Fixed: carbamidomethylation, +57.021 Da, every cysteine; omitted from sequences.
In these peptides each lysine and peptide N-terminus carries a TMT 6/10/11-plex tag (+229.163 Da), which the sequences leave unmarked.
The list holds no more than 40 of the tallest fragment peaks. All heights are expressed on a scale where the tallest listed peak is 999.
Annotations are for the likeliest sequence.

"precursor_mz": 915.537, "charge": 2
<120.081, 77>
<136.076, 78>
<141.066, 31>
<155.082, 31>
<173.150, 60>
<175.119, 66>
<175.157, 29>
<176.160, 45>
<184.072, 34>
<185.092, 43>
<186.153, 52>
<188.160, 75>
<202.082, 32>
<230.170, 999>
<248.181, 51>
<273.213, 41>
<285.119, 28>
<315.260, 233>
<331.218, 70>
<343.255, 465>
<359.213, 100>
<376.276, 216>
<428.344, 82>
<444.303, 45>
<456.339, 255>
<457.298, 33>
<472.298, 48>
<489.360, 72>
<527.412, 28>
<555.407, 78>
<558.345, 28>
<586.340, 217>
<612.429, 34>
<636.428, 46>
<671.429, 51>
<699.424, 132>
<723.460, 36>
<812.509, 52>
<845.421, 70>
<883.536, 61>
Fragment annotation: y1 = 376.276, y2 = 489.360, y3 = 636.428, y4 = 723.460, b1 = 343.255, b2 = 456.339, b3 = 555.407, b4 = 612.429, a1 = 315.260, a2 = 428.344, a3 = 527.412, precursor-CH4SO++ = 883.536, immonium F = 120.081, immonium Y = 136.076, cleaved tag = 230.170
Possible sequences:
1. LIVGGGM(+15.99)AYSFLK, high
Modifications: oxidation on M7; Formula: C80[13C]8H142N16[15N]2O21S; Calculated mass: 1829.0527 Da; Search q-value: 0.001; Measured neutral mass: 1829.059 Da

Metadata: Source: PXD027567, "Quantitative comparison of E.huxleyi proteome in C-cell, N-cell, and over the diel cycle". The sample material stems from Emiliania huxleyi. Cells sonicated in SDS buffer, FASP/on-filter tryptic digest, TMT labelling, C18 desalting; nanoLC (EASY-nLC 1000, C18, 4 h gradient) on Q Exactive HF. enzyme=trypsin. Fragmentation was carried out by HCD, with Q Exactive HF as the instrument.